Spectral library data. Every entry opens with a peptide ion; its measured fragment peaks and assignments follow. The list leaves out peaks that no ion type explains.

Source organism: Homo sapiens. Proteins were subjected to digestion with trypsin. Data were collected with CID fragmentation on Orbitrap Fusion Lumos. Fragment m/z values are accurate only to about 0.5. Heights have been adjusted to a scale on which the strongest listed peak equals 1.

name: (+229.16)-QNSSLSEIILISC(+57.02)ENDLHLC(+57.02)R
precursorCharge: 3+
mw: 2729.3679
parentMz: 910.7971
m_z: [335.24,380.27,448.22,488.37,585.27,586.36,609.05,652.51,658.14,698.53,709.13,758.27,759.41,765.75,878.89,927.47,957.59,975.54,976.50,1088.61,1089.64,1201.73,1202.73,1216.62,1217.54,1303.62,1314.73,1416.69,1427.91,1529.82]
intensity: [0.23,0.19,0.34,0.16,0.58,0.17,0.15,0.24,0.57,0.29,0.21,0.17,0.24,0.16,0.20,0.17,0.24,1.00,0.44,0.68,0.57,0.60,0.23,0.53,0.47,0.98,0.26,0.34,0.26,0.16]
ion: ["y2","b5^2+","y3","b7^2+","y4","y4 isotope","y9^2+","y10^2+","b10^2+ or y16^3+","y5","y11^2+","b12^2+","b5","y12^2+","y14^2+","y7","b7-18","b7","b7 isotope","b8","b8 isotope","b9","b9 isotope","y9","y9 isotope","y10","b10","y11","b11","y12"]
Assignment confidence: confident, 99%

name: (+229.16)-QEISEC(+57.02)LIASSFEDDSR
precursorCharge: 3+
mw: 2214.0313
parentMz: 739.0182
m_z: [262.08,492.23,545.41,563.83,600.40,601.88,603.27,621.26,637.43,671.98,681.01,715.52,724.48,750.28,768.36,769.32,789.02,816.50,837.45,855.35,856.43,862.49,924.43,942.46,943.49,976.50,977.64,995.47,1013.49,1014.49,1021.07,1089.64,1090.56,1108.50,1126.50,1202.74,1273.73]
intensity: [0.05,0.15,0.39,0.06,0.11,0.94,0.06,0.26,1.00,0.14,0.40,0.42,0.05,0.04,0.43,0.06,0.28,0.06,0.04,0.33,0.05,0.10,0.08,0.47,0.05,0.09,0.10,0.09,0.33,0.06,0.09,0.30,0.07,0.05,0.07,0.12,0.05]
ion: ["y2","y4","b7^2+","y10^2+","b3","b8^2+","y5-18","y5","b9^2+","b10-18^2+","b10^2+","b11-18^2+","b11^2+","y6-18","y6","y6 isotope","b12-18^2+","b5","y7-18","y7","y7 isotope","b13^2+","y8-18","y8","y8 isotope","b6","b15^2+","y9-18","y9","y9 isotope","b16^2+","b7","b7 isotope","y10-18","y10","b8","b9"]
Assignment confidence: confident, 99%

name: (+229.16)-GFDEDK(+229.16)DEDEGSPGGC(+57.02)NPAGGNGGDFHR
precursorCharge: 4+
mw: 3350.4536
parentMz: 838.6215
m_z: [458.72,459.32,542.88,549.32,631.46,633.38,688.49,755.64,785.72,802.37,848.70,859.42,892.27,916.49,917.52,987.61,988.58,997.79,1077.86,1084.60,1085.54,1134.83]
intensity: [0.06,0.07,0.27,0.11,0.07,0.12,0.13,0.29,0.38,0.07,0.12,0.14,1.00,0.43,0.27,0.13,0.08,0.25,0.19,0.29,0.26,0.79]
ion: ["y9^2+","y3","y11^2+","b3","y5","b7^2+","y6","b9^2+","y16^2+","y7","b11^2+ or y18-18^2+","y8","b12^2+ or y24^3+","y9","y9 isotope","y10","y10 isotope","b15^2+","b16^2+","y11","y11 isotope","b17^2+"]
Assignment confidence: confident, 99%

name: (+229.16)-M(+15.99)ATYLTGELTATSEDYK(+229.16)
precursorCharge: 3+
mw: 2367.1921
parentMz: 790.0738
m_z: [376.28,539.35,540.40,549.34,556.76,613.67,654.54,663.87,690.72,699.71,712.50,741.13,750.26,765.41,772.52,783.42,825.53,849.24,870.55,871.53,915.81,926.53,971.53,972.56,1024.62,1042.58,1112.58,1225.72,1397.82]
intensity: [0.33,0.26,0.08,0.08,0.06,0.23,0.45,0.18,1.00,0.11,0.07,0.28,0.70,0.09,0.16,0.12,0.07,0.18,0.26,0.13,0.12,0.07,0.31,0.23,0.07,0.06,0.07,0.08,0.07]
ion: ["y1","y2","y2 isotope","b3","b8^2+","b9^2+","y3","b10^2+","b11-18^2+","b11^2+","b4","b12-18^2+","b12^2+","y4-18","y12^2+","y4","b5","b14-18^2+","y5","y5 isotope","b15^2+","b6","y6","y6 isotope","y7-18","y7","b8","b9","b11"]
Assignment confidence: confident, 99%

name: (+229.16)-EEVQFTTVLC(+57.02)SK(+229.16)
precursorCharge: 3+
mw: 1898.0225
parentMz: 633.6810
m_z: [376.35,377.33,463.39,464.34,523.78,573.70,582.34,623.38,624.48,639.31,715.53,736.49,835.57,1046.57,1163.69]
intensity: [0.20,0.05,0.19,0.06,0.10,1.00,0.07,0.27,0.14,0.12,0.02,0.18,0.03,0.02,0.02]
ion: ["y1","y1 isotope","y2","y2 isotope","b7-18^2+","b8-18^2+","b8^2+","y3","y3 isotope","b9^2+","b4","y4","y5","b7-18","b8"]
Assignment confidence: confident, 99%